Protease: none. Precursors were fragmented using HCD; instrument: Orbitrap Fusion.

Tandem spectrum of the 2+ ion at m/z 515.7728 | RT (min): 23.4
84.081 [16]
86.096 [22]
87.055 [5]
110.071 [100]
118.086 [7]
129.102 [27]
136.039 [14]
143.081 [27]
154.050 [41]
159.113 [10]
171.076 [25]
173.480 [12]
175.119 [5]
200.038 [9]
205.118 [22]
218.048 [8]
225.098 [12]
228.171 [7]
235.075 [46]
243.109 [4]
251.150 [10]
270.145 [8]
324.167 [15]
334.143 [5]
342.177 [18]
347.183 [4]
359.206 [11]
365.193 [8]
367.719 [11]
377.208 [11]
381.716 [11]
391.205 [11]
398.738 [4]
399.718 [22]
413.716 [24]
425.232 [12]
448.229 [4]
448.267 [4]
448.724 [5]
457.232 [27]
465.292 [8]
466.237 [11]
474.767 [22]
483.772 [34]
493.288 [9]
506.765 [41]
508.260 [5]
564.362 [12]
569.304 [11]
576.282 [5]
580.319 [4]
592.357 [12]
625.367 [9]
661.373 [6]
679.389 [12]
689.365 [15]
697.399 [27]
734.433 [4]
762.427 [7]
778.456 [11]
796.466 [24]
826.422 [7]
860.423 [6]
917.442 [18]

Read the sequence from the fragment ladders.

Charge 2+ and m/z 515.7728 put the neutral mass of the precursor at 1029.531 Da.

y ladder, read from the C-terminal end, beginning with water plus a proton (19.018):
y1 118.086: +99.068 = V
y2 205.118: +87.032 = S
y3 342.177: +137.059 = H
y5 569.304: +227.127 = a gap (could be A + R, or L/I + N, or Q + V, in either order)
y6 697.399: +128.095 = K
y7 796.466: +99.067 = V
From the end of the y ladder to the whole peptide (MH+): 234.07 = a gap (could be M(+15.99) + S, in either order)

b ions, from the N-terminus, starting at a proton (1.007):
b2 235.075: +234.068 = a gap (could be C + M, or M(+15.99) + S, in either order)
b3 334.143: +99.068 = V
b5 576.282: +242.139 = a gap (could be E + L/I, or K + N, in either order)
b6 689.365: +113.083 = L/I
b7 826.422: +137.057 = H
From the last b ion to the whole peptide (MH+, less water): 186.11 = a gap (could be S + V, in either order)

Across the two ladders, b 576.282 to the complement of y 569.304: 114.04 = N

Combined: {234.068}VKNLHSV. These steps give only the mass of each gap. Read L as L or I.

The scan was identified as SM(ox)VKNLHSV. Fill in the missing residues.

- SM(ox): calculated 234.067, observed 234.068
Its calculated mass is 1029.528 Da, and the precursor gives 1029.531.

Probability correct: 99%
Fragment ions: 118.086 -> y(1) | 205.118 -> y(2) | 342.177 -> y(3) | 569.304 -> y(5) | 697.399 -> y(6) | 796.466 -> y(7) | 398.738 -> y(7)++ | 235.075 -> b(2) | 334.143 -> b(3) | 576.282 -> b(5) | 689.365 -> b(6) | 826.422 -> b(7) | 413.716 -> b(7)++ | 457.232 -> b(8)++ | 324.167 -> y(3)-H2O | 679.389 -> y(6)-H2O | 778.456 -> y(7)-H2O | 171.076 -> b(2)-CH4SO | 270.145 -> b(3)-CH4SO | 625.367 -> b(6)-CH4SO | 762.427 -> b(7)-CH4SO | 448.229 -> b(8)-H2O++ | 661.373 -> a(6) | 483.772 -> parent-CH4SO++ | 506.765 -> parent-H2O++ | 225.098 -> int(HS) | 228.171 -> int(VK) | 251.150 -> int(LH) | 365.193 -> int(NLH) | 493.288 -> int(KNLH) | 84.081 -> immonium K-NH3 | 86.096 -> immonium L/I | 87.055 -> immonium N | 110.071 -> immonium H